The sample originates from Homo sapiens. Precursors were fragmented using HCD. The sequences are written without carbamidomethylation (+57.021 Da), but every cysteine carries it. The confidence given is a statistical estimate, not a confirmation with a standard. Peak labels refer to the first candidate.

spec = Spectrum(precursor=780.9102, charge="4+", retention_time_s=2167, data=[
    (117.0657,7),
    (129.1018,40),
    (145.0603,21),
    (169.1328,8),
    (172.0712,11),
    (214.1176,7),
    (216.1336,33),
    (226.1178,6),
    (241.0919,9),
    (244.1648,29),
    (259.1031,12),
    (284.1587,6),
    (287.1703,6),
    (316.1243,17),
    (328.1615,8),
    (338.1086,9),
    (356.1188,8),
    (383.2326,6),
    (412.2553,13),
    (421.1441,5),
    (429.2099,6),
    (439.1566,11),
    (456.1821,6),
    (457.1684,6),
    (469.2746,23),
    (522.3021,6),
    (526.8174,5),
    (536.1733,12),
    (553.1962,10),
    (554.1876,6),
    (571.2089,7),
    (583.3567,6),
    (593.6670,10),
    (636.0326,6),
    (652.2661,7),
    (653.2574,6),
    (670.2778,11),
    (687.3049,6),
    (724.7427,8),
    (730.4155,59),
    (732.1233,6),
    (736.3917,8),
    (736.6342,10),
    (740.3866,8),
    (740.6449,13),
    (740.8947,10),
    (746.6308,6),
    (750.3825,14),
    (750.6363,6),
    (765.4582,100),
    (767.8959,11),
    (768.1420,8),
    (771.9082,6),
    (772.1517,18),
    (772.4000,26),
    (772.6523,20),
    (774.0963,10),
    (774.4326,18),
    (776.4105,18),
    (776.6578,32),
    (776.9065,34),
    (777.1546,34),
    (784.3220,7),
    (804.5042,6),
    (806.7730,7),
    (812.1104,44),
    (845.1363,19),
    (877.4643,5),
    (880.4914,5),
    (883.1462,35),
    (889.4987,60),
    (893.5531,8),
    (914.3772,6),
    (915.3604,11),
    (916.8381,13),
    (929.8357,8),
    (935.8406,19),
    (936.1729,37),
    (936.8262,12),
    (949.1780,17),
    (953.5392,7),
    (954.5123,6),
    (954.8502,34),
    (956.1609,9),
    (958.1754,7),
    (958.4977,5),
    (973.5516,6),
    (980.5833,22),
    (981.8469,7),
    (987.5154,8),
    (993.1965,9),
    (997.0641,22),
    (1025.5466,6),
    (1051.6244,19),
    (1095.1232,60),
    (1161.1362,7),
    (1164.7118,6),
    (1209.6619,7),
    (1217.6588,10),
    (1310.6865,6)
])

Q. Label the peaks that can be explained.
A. y_2+ (244.1648), y_4+ (469.2746), y_7+ (765.4582), y_7++ (383.2326), y_8+ (893.5531), y_9+ (980.5833), y_10+ (1051.6244), y_11+ (1164.7118), y_17++ (889.4987), y_18++ (953.5392), y_18+++ (636.0326), y_19++ (997.0641), y_21++ (1095.1232), y_21+++ (730.4155), y_22+++ (774.0963), y_23++ (1217.6588), y_23+++ (812.1104), y_24+++ (845.1363), y_25+++ (883.1462), y_26+++ (916.8381), y_27+++ (935.8406), y_28+++ (954.8502), b_2+ (145.0603), b_3+ (259.1031), b_4+ (316.1243), b_8+ (687.3049), y_1-H2O+ (129.1018), y_17-H2O++ (880.4914), b_3-H2O+ (241.0919), b_5-NH3+ (356.1188), b_6-H2O+ (456.1821), b_6-NH3+ (457.1684), b_7-NH3+ (571.2089), b_8-NH3+ (670.2778), b_9-NH3+ (784.3220), b_10-H2O+ (914.3772), b_10-NH3+ (915.3604), a_2+ (117.0657), precursor-H2O++++ (776.4105), precursor-NH3++++ (776.6578), internal GN (172.0712), internal NV (214.1176), internal SK (216.1336), internal PQ (226.1178), internal PVS (284.1587), internal ASK (287.1703), internal NVN (328.1615), internal PVSK (412.2553), internal TNVN (429.2099), internal PAKPQ (522.3021), y_22+++ M+1 (774.4326), precursor-NH3++++ M+1 (776.9065), precursor-NH3++++ M+2 (777.1546), y_27+++ M+1 (936.1729)

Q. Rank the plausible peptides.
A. SGNGGTNVNMPVSKPTSWAAIASKPAKPQPK [0.99]

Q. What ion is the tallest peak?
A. That peak, m/z 765.4582, is y_7+: the last 7 residues (PAKPQPK), charge 1+.